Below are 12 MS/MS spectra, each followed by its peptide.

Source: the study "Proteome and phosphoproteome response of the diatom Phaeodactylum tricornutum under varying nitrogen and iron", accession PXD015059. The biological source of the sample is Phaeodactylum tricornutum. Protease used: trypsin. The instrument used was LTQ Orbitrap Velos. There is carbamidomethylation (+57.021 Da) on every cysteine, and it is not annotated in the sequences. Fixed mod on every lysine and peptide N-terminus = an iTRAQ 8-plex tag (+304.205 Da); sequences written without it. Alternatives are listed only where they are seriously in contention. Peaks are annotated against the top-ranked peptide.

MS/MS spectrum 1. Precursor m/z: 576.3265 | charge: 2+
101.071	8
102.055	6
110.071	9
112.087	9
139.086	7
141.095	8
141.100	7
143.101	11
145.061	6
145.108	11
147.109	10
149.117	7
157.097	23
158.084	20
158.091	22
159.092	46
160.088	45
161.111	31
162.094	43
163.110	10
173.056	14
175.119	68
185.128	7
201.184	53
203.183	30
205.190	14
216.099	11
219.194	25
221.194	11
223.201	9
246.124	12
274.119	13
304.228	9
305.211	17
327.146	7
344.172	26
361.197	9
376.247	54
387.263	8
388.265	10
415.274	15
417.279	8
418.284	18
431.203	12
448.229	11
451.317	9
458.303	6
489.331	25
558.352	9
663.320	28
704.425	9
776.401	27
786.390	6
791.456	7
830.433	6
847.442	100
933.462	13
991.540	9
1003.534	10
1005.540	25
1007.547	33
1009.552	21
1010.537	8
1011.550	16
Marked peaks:
- 175.12: y1
- 361.20: y2
- 448.23: y3
- 663.32: y5
- 776.40: y6
- 376.25: b1
- 489.33: b2
- 704.43: b4
- 791.46: b5
- 158.09: y1-NH3
- 344.17: y2-NH3
- 431.20: y3-NH3
- 558.35: b3-H2O
- 101.07: imm Q
- 112.09: imm R-NH3
- 159.09: imm W
- 305.21: tag ion
Proposed peptide: ALSQSWR
Est. probability: 95%

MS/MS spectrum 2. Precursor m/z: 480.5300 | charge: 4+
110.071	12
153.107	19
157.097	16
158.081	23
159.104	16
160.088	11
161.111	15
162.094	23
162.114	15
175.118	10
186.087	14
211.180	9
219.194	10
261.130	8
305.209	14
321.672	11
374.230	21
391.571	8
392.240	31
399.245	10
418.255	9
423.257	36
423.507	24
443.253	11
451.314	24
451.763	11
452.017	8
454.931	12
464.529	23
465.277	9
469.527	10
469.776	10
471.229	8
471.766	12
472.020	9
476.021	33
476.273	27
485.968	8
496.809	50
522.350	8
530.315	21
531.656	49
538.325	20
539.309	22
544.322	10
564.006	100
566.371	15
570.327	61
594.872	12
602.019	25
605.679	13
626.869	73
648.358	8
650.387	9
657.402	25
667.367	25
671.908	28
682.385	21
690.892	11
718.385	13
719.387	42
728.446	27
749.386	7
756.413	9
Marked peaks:
- 175.12: y1
- 496.81: y6^2
- 570.33: y7^2
- 626.87: y8^2
- 690.89: y9^2
- 392.24: b1
- 539.31: b2
- 667.37: b3
- 538.33: y7-CH4SO^2
- 594.87: y8-CH4SO^2
- 682.39: y9-NH3^2
- 464.53: precursor-CH4SO^4
- 476.02: precursor-H2O^4
- 476.27: precursor-NH3^4
- 305.21: tag ion
Proposed peptide: SFQLM(ox)GQKVTR
Est. probability: 99%

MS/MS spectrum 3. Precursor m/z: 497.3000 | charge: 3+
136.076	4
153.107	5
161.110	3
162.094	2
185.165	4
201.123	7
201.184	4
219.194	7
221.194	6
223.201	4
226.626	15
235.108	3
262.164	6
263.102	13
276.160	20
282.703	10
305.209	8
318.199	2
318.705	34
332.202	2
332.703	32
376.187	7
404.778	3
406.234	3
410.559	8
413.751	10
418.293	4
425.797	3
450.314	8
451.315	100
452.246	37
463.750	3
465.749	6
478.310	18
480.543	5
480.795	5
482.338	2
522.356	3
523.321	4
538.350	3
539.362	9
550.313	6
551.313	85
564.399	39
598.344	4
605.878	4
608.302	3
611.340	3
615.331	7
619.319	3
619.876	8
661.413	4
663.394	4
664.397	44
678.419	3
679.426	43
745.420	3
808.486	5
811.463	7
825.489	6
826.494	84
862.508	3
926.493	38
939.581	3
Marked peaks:
- 451.32: y1
- 564.40: y2
- 282.70: y2^2
- 679.43: y3
- 826.49: y4
- 413.75: y4^2
- 939.58: y5
- 452.25: b1
- 551.31: b2
- 664.40: b3
- 811.46: b4
- 926.49: b5
- 661.41: y3-H2O
- 808.49: y4-H2O
- 523.32: a2
- 235.11: FD-CO internal
- 263.10: FD internal
- 376.19: IFD internal
- 305.21: tag ion
Proposed peptide: M(ox)VIFDLK
Est. probability: 99%

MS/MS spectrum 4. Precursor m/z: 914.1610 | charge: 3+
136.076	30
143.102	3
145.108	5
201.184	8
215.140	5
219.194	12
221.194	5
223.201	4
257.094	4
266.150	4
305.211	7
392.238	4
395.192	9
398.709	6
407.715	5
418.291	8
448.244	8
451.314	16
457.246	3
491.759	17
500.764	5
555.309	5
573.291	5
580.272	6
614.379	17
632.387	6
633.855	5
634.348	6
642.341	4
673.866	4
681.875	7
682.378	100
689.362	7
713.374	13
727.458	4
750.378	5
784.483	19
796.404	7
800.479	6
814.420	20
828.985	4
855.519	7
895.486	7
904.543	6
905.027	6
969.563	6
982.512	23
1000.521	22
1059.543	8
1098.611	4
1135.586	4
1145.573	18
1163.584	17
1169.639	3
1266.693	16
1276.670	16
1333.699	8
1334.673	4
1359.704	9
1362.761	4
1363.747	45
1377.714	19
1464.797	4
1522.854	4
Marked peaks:
- 451.31: y1
- 614.38: y2
- 727.46: y3
- 784.48: y4
- 855.52: y5
- 969.56: y6
- 1098.61: y7
- 1169.64: y8
- 1266.69: y9
- 633.86: y9^2
- 1363.75: y10
- 682.38: y10^2
- 1464.80: y11
- 392.24: b1
- 555.31: b2
- 642.34: b3
- 713.37: b4
- 814.42: b5
- 1000.52: b7
- 1163.58: b8
- 1276.67: b9
- 1377.71: b10
- 673.87: y10-NH3^2
- 796.40: b5-H2O
- 895.49: b6-H2O
- 982.51: b7-H2O
- 1145.57: b8-H2O
- 1359.70: b10-H2O
- 1135.59: a8
- 215.14: LT internal
- 266.15: PPA internal
- 395.19: PPAE internal
- 580.27: PPAENA internal
- 136.08: imm Y
- 305.21: tag ion
Proposed peptide: SYSATVSYLTPPAENAGLYK
Est. probability: 99%

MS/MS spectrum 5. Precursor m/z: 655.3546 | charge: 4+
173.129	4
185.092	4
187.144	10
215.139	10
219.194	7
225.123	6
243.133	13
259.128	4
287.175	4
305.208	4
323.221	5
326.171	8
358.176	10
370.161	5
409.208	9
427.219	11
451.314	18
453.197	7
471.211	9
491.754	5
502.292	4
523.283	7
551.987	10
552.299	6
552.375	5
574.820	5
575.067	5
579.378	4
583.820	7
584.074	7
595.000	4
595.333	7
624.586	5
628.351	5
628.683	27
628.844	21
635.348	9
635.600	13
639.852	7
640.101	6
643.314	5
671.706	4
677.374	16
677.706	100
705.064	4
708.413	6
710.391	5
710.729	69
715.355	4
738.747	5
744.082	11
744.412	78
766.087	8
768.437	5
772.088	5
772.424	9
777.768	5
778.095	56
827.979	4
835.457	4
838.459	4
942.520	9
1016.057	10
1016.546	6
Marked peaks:
- 451.31: y1
- 552.38: y2
- 768.44: y4
- 523.28: b2
- 835.46: b5
Proposed peptide: M(ox)ALQAPVTSFLELESETK
Est. probability: 90%

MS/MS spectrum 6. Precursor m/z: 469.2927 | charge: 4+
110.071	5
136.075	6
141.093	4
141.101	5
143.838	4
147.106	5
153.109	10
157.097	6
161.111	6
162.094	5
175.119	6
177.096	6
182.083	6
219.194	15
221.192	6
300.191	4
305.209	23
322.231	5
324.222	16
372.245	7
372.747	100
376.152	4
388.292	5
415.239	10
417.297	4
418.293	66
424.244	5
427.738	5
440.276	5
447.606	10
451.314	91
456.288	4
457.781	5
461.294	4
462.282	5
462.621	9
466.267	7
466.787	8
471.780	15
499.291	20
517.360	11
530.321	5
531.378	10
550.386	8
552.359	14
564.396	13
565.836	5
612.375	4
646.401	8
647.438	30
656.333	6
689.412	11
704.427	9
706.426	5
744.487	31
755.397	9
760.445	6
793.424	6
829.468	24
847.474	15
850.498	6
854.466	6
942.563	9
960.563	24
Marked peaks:
- 451.31: y1
- 550.39: y2
- 647.44: y3
- 324.22: y3^2
- 744.49: y4
- 372.75: y4^2
- 418.29: b1
- 517.36: b2
- 689.41: b4
- 760.45: b5
- 847.47: b6
- 960.56: b7
- 829.47: b6-H2O
- 942.56: b7-H2O
- 157.10: VG internal
- 300.19: SLV internal
- 305.21: tag ion
Proposed peptide: LVGDASLVAPPVK
Est. probability: 99%

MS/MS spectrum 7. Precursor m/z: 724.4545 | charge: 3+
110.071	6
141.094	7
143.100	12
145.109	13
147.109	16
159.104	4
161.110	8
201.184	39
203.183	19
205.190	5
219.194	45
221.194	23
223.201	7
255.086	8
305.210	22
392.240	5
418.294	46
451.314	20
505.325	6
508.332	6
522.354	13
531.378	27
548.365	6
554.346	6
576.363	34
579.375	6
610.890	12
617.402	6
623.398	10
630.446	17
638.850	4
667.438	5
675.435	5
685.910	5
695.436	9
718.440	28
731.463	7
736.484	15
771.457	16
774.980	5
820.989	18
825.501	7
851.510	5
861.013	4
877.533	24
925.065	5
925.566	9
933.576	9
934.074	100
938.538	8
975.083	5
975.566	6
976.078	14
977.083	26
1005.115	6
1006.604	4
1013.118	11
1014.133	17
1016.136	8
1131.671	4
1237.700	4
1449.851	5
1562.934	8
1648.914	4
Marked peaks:
- 451.31: y1
- 522.35: y2
- 623.40: y3
- 736.48: y4
- 851.51: y5
- 938.54: y6
- 771.46: y9^2
- 820.99: y10^2
- 877.53: y11^2
- 418.29: b1
- 531.38: b2
- 630.45: b3
- 617.40: b6^2
- 718.44: b8^2
- 774.98: b9^2
- 825.50: b10^2
- 861.01: b11^2
- 505.33: y2-NH3
- 305.21: tag ion
Proposed peptide: LLVGNKSDLTAK
Est. probability: 99%

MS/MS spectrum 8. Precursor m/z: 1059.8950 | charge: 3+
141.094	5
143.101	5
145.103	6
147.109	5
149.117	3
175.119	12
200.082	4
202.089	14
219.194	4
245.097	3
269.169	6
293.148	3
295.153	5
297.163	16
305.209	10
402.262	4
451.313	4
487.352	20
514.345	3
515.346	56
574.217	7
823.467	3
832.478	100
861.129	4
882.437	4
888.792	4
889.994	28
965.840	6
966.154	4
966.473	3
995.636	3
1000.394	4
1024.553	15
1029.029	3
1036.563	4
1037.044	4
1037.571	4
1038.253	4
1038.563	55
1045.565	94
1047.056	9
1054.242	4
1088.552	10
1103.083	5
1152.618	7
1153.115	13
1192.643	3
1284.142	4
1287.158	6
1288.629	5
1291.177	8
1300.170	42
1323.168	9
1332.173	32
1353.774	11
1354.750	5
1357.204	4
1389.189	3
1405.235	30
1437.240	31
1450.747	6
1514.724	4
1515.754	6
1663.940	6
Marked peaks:
- 175.12: y1
- 995.64: y9
- 1353.77: y13
- 1663.94: y16
- 832.48: y16^2
- 889.99: y17^2
- 1045.57: y20^2
- 1103.08: y21^2
- 1152.62: y22^2
- 1332.17: y25^2
- 402.26: b1
- 515.35: b2
- 1088.55: b7
- 1514.72: b11
- 1284.14: b22^2
- 1389.19: b24^2
- 823.47: y16-H2O^2
- 1036.56: y20-H2O^2
- 1037.04: y20-NH3^2
- 1300.17: y25-CH4SO^2
- 1323.17: y25-H2O^2
- 1437.24: b25-NH3^2
- 487.35: a2
- 1038.56: precursor-CH4SO^3
- 1054.24: precursor-NH3^3
- 245.10: PM(ox) internal
- 574.22: PM(ox)DVD internal
- 1153.12: y22^2 M+1
Proposed peptide: PIPM(ox)DVDPVDDGPRPSSSPLSSPLLLR
Est. probability: 90%

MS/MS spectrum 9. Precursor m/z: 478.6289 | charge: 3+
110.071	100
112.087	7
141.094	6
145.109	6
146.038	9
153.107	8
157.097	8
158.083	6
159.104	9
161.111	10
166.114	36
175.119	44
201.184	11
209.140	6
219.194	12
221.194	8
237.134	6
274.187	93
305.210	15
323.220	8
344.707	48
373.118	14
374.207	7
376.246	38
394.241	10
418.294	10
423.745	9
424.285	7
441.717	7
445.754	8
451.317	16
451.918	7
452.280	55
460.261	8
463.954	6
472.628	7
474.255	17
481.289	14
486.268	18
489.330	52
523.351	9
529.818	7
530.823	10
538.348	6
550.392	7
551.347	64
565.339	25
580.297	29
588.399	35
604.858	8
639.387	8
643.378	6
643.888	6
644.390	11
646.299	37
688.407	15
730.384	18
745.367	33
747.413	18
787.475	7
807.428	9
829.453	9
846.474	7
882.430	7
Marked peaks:
- 175.12: y1
- 166.11: y2^2
- 460.26: y3
- 747.41: y6
- 374.21: y6^2
- 846.47: y7
- 423.75: y7^2
- 529.82: y9^2
- 376.25: b1
- 489.33: b2
- 588.40: b3
- 730.38: y6-NH3
- 829.45: y7-NH3
- 472.63: precursor-H2O^3
- 486.27: TVER internal
- 112.09: imm R-NH3
- 305.21: tag ion
Proposed peptide: AIVVSTVERR
Est. probability: 99%

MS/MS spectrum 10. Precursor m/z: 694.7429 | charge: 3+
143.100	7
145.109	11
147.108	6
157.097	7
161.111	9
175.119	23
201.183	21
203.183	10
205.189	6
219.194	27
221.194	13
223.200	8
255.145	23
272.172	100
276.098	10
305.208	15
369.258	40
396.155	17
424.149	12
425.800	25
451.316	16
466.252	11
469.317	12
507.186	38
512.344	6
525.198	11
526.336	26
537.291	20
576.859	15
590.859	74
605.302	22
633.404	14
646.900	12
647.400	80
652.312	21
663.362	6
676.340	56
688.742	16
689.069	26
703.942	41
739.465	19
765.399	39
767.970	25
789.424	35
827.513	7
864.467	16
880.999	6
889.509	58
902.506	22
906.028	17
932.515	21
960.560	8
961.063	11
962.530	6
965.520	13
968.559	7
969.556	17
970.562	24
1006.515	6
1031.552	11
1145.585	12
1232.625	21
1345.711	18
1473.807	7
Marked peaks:
- 175.12: y1
- 272.17: y2
- 605.30: y5
- 676.34: y6
- 789.42: y7
- 902.51: y8
- 1031.55: y9
- 1145.59: y10
- 1232.63: y11
- 1345.71: y12
- 369.26: b1^2
- 425.80: b2^2
- 469.32: b3^2
- 526.34: b4^2
- 590.86: b5^2
- 647.40: b6^2
- 703.94: b7^2
- 739.47: b8^2
- 767.97: b9^2
- 906.03: b11^2
- 255.15: y2-NH3
- 688.74: precursor-H2O^3
- 689.07: precursor-NH3^3
Proposed peptide: KLSNELIAGFEPR
Est. probability: 99%

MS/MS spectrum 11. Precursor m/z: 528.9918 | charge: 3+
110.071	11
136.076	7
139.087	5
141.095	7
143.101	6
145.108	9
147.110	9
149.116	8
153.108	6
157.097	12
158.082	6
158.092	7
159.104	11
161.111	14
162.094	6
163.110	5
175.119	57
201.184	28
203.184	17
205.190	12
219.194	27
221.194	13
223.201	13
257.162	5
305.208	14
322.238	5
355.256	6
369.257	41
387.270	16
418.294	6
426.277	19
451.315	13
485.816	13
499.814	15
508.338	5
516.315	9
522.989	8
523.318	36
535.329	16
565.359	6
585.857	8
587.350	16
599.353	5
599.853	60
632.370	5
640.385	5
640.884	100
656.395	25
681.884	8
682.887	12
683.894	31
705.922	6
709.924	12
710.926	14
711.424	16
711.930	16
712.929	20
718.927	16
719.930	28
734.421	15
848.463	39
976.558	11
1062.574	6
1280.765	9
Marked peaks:
- 175.12: y1
- 387.27: y3
- 516.32: y4
- 587.35: y5
- 734.42: y6
- 848.46: y7
- 369.26: b1^2
- 426.28: b2^2
- 499.81: b3^2
- 535.33: b4^2
- 599.85: b5^2
- 656.40: b6^2
- 705.92: b7^2
- 158.09: y1-NH3
- 257.16: y2-NH3
- 522.99: precursor-H2O^3
- 523.32: precursor-NH3^3
Proposed peptide: KNFAELVR
Est. probability: 99%

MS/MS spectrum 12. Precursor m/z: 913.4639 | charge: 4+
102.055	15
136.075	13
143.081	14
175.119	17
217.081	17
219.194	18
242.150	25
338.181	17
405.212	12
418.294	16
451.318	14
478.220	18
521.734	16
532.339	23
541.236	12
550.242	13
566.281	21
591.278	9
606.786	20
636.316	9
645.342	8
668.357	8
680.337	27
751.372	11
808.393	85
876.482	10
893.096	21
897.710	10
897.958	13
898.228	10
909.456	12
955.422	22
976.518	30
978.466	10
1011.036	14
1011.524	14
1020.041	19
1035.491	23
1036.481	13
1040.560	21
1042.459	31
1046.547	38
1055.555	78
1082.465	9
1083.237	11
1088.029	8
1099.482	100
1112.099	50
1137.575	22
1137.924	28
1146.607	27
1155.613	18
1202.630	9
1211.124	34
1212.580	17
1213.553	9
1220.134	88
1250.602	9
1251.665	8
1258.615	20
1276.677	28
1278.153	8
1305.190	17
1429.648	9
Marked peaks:
- 175.12: y1
- 338.18: y2
- 680.34: y5
- 955.42: y8
- 478.22: y8^2
- 1042.46: y9
- 521.73: y9^2
- 1099.48: y10
- 550.24: y10^2
- 606.79: y11^2
- 418.29: b1
- 532.34: b2
- 1202.63: b10
- 876.48: b15^2
- 976.52: b17^2
- 1020.04: b18^2
- 1055.56: b19^2
- 1112.10: b20^2
- 1155.61: b21^2
- 1220.13: b22^2
- 1276.68: b23^2
- 1305.19: b24^2
- 1082.47: y10-NH3
- 541.24: y10-H2O^2
- 1011.04: b18-H2O^2
- 1011.52: b18-NH3^2
- 1046.55: b19-H2O^2
- 1146.61: b21-H2O^2
- 1211.12: b22-H2O^2
- 217.08: ES internal
- 102.06: imm E
- 136.08: imm Y
Proposed peptide: INPTGGAGTESVILHAESAISEIGSMGSNDLYR
Est. probability: 99%